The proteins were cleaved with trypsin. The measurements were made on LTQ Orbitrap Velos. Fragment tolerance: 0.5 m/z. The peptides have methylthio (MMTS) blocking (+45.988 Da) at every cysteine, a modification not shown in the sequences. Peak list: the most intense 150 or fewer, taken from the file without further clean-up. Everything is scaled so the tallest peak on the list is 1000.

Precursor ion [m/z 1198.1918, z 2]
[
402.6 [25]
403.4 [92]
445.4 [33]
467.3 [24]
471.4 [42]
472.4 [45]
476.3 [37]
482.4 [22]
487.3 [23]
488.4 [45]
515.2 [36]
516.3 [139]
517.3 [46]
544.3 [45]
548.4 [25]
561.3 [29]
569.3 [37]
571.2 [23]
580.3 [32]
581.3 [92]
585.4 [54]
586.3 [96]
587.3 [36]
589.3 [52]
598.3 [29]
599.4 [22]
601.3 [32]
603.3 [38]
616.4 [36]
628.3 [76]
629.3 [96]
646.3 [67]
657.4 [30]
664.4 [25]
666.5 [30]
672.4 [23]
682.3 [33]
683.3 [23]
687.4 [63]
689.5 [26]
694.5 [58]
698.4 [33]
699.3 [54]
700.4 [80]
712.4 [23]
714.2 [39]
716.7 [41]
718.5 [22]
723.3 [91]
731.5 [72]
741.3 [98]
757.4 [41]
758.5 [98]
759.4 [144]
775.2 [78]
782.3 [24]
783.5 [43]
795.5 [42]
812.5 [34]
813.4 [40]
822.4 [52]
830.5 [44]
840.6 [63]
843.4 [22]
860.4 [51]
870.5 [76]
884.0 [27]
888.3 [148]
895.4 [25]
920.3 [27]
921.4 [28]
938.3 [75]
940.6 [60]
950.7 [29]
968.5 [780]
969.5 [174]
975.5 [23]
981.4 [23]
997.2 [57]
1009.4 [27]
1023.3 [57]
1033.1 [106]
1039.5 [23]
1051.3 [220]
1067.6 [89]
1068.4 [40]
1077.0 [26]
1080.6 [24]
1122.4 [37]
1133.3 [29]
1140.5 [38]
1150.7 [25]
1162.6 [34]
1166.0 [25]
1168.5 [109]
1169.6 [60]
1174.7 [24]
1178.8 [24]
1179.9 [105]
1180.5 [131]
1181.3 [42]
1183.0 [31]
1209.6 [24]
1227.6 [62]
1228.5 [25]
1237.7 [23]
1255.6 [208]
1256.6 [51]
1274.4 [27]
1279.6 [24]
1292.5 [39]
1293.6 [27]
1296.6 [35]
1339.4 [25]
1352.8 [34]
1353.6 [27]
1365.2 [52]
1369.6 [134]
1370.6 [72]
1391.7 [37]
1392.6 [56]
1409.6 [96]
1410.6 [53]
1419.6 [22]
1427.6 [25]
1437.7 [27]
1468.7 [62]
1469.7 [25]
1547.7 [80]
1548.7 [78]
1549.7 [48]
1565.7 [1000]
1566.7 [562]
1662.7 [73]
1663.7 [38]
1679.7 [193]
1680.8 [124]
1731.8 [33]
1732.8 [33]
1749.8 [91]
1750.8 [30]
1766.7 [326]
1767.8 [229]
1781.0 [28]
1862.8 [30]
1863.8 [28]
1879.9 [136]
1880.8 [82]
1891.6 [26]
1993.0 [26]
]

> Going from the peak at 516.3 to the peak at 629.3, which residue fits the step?
The difference is 113.0, which corresponds to leucine or isoleucine (L/I), residue mass 113.1.

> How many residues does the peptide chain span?
The peptide is 23 residues long.

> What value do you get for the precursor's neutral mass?
2394.369 Da, from (m/z − 1.00728) × 2.

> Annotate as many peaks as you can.
y_4 = 487.3, y_5 = 616.4, y_6 = 687.4, y_7 = 758.5, y_9 = 968.5, y_10 = 1067.6, y_11 = 1168.5, y_12 = 1255.6, y_13 = 1369.6, y_14 = 1468.7, y_15 = 1565.7, y_16 = 1679.7, y_17 = 1766.7, y_18 = 1879.9, y_19 = 1993.0, b_5 = 516.3, b_6 = 629.3, b_11 = 1140.5, b_12 = 1227.6, b_14 = 1427.6, y_7-NH3 = 741.3, y_12-H2O = 1237.7, y_15-H2O = 1547.7, y_17-NH3 = 1749.8, y_18-NH3 = 1862.8, b_7-H2O = 698.4, b_10-NH3 = 1009.4, b_11-H2O = 1122.4, b_14-H2O = 1409.6, a_6 = 601.3, b_5 isotope = 517.3, y_9 isotope = 969.5, y_10 isotope = 1068.4, y_11 isotope = 1169.6, b_12 isotope = 1228.5, y_12 isotope = 1256.6, y_13 isotope = 1370.6, y_14 isotope = 1469.7, y_15 isotope = 1566.7, y_16 isotope = 1680.8, y_17-NH3 isotope = 1750.8, y_17 isotope = 1767.8, y_18-NH3 isotope = 1863.8, y_18 isotope = 1880.8

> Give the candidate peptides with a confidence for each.
AFIAIISNPVNSTVPIAAEVLKK (90%)

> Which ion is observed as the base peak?
m/z 1565.7 is due to y_15, that is, the last 15 residues (PVNSTVPIAAEVLKK), charge 1+.

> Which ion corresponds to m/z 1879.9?
Identity of m/z 1879.9: y_18 - the last 18 residues (ISNPVNSTVPIAAEVLKK), charge 1+.

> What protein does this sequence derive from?
Malate dehydrogenase (BEMITA_LOCUS7551, A0A7S5HG64), residues 139 to 161.